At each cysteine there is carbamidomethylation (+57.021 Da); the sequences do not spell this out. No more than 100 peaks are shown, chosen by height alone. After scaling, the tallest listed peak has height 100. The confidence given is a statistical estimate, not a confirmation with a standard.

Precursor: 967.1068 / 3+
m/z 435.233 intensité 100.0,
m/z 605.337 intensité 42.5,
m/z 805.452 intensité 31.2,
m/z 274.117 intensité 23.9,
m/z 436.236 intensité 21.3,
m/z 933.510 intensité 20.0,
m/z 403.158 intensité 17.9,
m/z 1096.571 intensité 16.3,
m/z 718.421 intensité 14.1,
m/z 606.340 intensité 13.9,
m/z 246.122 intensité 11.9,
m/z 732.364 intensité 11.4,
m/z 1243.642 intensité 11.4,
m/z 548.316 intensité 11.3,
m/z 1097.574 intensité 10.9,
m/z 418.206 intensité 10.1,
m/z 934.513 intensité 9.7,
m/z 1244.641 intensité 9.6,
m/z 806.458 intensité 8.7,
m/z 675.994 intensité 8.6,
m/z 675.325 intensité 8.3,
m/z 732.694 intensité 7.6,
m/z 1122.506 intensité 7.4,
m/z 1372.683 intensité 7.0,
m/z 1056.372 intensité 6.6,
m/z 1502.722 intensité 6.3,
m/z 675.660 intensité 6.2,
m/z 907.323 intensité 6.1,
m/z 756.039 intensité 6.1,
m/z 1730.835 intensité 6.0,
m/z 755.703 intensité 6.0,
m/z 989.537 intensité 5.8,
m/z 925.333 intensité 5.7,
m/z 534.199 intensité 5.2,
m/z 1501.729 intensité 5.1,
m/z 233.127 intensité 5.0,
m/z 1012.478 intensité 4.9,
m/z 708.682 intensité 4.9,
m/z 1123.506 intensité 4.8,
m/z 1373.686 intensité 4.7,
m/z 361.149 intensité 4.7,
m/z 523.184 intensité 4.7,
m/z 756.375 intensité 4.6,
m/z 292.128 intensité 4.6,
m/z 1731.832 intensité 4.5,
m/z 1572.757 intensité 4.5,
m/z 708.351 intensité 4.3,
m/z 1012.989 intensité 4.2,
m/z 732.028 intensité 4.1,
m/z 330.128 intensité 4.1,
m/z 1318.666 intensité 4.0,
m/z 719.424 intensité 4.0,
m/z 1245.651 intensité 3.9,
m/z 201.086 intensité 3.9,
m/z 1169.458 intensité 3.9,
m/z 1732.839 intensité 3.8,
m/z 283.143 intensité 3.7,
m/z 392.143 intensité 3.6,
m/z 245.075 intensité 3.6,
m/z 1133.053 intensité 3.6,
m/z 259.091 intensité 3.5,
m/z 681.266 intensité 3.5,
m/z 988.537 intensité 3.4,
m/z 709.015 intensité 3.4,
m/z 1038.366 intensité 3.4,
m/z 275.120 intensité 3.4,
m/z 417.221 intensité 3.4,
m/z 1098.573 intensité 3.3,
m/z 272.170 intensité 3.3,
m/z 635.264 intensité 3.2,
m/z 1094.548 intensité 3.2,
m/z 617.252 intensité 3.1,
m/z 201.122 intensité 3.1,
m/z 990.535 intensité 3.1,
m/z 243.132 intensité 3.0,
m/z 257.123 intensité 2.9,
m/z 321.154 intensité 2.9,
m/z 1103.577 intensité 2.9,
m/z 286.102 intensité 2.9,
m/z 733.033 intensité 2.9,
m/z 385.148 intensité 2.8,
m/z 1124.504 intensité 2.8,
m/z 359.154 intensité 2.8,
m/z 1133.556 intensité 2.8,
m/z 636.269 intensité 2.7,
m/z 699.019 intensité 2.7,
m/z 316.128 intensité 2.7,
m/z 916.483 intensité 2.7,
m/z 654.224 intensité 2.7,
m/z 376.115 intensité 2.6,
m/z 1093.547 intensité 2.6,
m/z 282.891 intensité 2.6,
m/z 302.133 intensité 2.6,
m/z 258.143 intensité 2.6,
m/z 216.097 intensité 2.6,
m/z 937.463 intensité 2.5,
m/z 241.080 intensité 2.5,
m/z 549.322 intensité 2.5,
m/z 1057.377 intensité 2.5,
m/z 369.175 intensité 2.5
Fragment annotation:
435.233  y(3) +PYR
548.316  y(4) +I
605.337  y(5) +G
718.421  y(6) +L
805.452  y(7) +S
933.510  y(8) +Q
1096.571  y(9) +Y
1243.642  y(10) +F
1372.683  y(11) +E
1501.729  y(12) +E
1572.757  y(13) +A
1730.835  y(15) +GT
274.117  b(2) +SW
403.158  b(3) +E
534.199  b(4) +M
681.266  b(5) +F
925.333  b(7) +DE
1056.372  b(8) +M
1169.458  b(9) +I
321.154  y(2)-NH3
417.221  y(3)-H2O
418.206  y(3)-NH3
916.483  y(8)-NH3
385.148  b(3)-H2O
907.323  b(7)-H2O
1038.366  b(8)-H2O
246.122  a(2)
201.086  internal AE
201.122  internal SL
216.097  internal QS
241.080  internal EE-H2O
245.075  internal DE
258.143  internal SLG
259.091  internal EE
292.128  internal YQ
302.133  internal TAE
316.128  internal WE
330.128  internal AEE
359.154  internal GTAE
376.115  internal DEM
392.143  internal FDE
523.184  internal EMFD
275.120  b(2) isotope
436.236  y(3) isotope
549.322  y(4) isotope
606.340  y(5) isotope
719.424  y(6) isotope
806.458  y(7) isotope
934.513  y(8) isotope
1057.377  b(8) isotope
1097.574  y(9) isotope
1098.573  y(9) 2nd isotope
1244.641  y(10) isotope
1245.651  y(10) 2nd isotope
1373.686  y(11) isotope
1502.722  y(12) isotope
1731.832  y(15) isotope
1732.839  y(15) 2nd isotope
Leading candidate: SWEMFDEMIGTAEEFYQSLGIPYR (prob. 0.99)
Calculated monoisotopic mass: 2898.2881 Da
Mass error: +3.6 ppm
Intensity explained: 75%
Protein's organism: Sparus aurata
Observed mass: 2898.299 Da
Order not fixed by the main ion series: S1-W2, D6-E7, G10-T11, P22-R24

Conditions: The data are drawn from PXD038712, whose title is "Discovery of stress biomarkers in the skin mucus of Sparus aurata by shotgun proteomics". The sample under study is from Sparus aurata. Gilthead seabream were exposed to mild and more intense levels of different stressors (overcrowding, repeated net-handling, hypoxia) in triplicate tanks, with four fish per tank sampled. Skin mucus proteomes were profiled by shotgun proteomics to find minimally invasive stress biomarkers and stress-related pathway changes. Conditions of this sample: material: skin mucus; treatment: hypoxia. Proteins were cut into peptides with trypsin. Tandem mass spectra were obtained on Q Exactive.